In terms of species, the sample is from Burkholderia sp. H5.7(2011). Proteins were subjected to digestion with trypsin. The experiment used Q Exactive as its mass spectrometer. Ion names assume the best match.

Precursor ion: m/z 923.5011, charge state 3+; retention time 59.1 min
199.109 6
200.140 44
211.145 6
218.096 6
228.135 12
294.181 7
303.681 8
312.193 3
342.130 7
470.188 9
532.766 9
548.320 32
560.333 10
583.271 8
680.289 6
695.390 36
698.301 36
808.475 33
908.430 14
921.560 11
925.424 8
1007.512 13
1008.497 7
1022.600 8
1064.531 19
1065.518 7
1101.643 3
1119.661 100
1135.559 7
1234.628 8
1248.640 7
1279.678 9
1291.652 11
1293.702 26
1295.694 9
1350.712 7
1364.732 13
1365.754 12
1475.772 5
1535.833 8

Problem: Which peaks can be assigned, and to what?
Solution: 199.11 is internal PT, 200.14 is a2, 211.15 is internal IP, 228.14 is b2, 294.18 is internal PTI-18, 312.19 is internal PTI, 342.13 is internal PDE, 470.19 is internal PDEQ, 548.32 is y4, 560.33 is y9^2, 583.27 is internal PDEQL, 680.29 is b6-17, 695.39 is y5, 698.30 is internal PDEQLD, 808.48 is y6, 921.56 is y7, 925.42 is b8, 1022.60 is y8, 1101.64 is y9-18, 1119.66 is y9, 1135.56 is b10, 1234.63 is b11, 1291.65 is b12, 1293.70 is y10, 1364.73 is y11, 1475.77 is b14

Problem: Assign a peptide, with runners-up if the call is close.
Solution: NIPDEQLDPLVGIAC(+71.04)PTILFPYLR
Chance of being right: 90%